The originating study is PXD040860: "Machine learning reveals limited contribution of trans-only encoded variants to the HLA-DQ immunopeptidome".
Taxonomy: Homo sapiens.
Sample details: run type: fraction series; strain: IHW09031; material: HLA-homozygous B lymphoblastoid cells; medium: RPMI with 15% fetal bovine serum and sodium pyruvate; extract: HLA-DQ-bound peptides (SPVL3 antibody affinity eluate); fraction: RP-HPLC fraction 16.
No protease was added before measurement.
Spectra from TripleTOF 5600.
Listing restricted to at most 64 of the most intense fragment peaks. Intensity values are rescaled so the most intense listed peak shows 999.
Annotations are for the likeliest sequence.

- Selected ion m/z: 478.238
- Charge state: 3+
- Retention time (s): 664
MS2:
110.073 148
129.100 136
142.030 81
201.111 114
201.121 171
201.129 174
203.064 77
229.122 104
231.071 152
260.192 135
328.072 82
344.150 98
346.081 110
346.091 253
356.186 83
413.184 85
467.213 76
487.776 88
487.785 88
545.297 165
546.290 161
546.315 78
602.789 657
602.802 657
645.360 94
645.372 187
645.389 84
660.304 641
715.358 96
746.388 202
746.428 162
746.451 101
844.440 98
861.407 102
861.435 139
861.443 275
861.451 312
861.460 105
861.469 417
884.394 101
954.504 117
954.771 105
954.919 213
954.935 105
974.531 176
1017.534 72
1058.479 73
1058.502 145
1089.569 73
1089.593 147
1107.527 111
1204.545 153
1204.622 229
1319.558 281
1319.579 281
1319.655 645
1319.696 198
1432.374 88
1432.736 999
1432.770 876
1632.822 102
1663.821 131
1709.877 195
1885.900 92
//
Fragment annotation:
y(4) 546.290
y(5) +V 645.372
y(6) +T 746.428
y(7) +D 861.443
y(8) +L 974.531
y(8)^2 487.776
y(9) +D 1089.569
y(9)^2 545.297
y(10) +D 1204.545
y(10)^2 602.789
y(11) +D 1319.579
y(11)^2 660.304
b(2) +LD 229.122
b(3) +D 344.150
y(1)-H2O 129.100
y(3)-NH3^2 201.111
y(7)-NH3 844.440
a(2) 201.121
int(DDD) 346.091
Ranking:
- LDDDLDTVQRDK, 0.99
Modified residues: none
Formula: C58H97N17O25
Monoisotopic mass: 1431.6842 Da
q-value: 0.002